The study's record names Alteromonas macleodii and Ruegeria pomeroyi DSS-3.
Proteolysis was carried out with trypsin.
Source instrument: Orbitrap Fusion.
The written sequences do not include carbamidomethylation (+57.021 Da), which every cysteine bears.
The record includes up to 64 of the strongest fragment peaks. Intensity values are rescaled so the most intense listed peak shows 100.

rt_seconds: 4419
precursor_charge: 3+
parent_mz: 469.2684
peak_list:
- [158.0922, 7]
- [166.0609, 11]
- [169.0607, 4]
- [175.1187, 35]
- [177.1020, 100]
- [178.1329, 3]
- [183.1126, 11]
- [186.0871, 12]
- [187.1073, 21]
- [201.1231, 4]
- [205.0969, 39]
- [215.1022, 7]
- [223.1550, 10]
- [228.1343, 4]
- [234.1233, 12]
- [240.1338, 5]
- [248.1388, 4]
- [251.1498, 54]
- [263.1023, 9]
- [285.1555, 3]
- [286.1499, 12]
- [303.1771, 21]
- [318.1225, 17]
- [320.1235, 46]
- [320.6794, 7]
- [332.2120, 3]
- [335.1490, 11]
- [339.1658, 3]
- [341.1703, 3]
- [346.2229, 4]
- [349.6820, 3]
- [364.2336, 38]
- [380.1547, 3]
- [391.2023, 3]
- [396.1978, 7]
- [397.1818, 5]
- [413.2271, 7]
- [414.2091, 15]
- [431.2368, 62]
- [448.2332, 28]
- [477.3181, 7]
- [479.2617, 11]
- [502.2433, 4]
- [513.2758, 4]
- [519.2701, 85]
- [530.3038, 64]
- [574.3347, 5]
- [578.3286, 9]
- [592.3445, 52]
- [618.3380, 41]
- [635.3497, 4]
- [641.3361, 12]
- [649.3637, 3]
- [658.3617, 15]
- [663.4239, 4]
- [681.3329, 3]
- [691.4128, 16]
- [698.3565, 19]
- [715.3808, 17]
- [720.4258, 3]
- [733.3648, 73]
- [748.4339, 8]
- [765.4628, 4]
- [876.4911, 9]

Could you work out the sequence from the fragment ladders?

For the precursor at m/z 469.2684 in charge state 3+, the neutral mass is 1404.783 Da.

y-ion series, C-terminus onward, starting at 19.018 (water plus a proton):
y1 175.1187: +156.1009 = R
y2 303.1771: +128.0584 = Q
y3 431.2368: +128.0597 = Q
y4 530.3038: +99.0670 = V
y5 658.3617: +128.0579 = Q
y6 715.3808: +57.0191 = G
Spacing between the final y ion and MH+: 690.41 = residues left unassigned

Take a proton (1.007) as the start and read the b series from the N-terminus:
b2 251.1498: +250.1425 = a gap that fits H + L/I (order open)
b3 364.2336: +113.0838 = L/I
b4 477.3181: +113.0845 = L/I
b5 592.3445: +115.0264 = D
b6 691.4128: +99.0683 = V
b7 748.4339: +57.0211 = G
b8 876.4911: +128.0572 = Q

The steps fix [250.1425]LLDVGQVQQR, where a mass stands for residues that they leave open. L is written for L/I.

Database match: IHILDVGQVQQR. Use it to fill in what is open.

The gap of 250.1425 is IH, calculated 250.143.
Calculated mass 1404.784 Da; observed 1404.783 Da.

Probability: 0.99
What each peak is:
m/z 158.0922: y1-17
m/z 175.1187: y1
m/z 186.0871: int GQ
m/z 187.1073: int DV-28
m/z 215.1022: int DV
m/z 223.1550: a2
m/z 228.1343: int QV
m/z 251.1498: b2
m/z 285.1555: int VGQ
m/z 286.1499: y2-17
m/z 303.1771: y2
m/z 346.2229: b3-18
m/z 349.6820: y6-17^2
m/z 364.2336: b3
m/z 413.2271: y3-18
m/z 414.2091: y3-17
m/z 431.2368: y3
m/z 477.3181: b4
m/z 479.2617: int HILD
m/z 513.2758: y4-17
m/z 530.3038: y4
m/z 574.3347: b5-18
m/z 578.3286: y10^2
m/z 592.3445: b5
m/z 641.3361: y5-17
m/z 658.3617: y5
m/z 691.4128: b6
m/z 698.3565: y6-17
m/z 715.3808: y6
m/z 748.4339: b7
m/z 876.4911: b8
Probably co-isolated: GFDVALCR (2+, m/z 469.23): b2 205.0969, b3 320.1235, y2 335.1490, y3 448.2332, y4 519.2701, y5 618.3380, y6 733.3648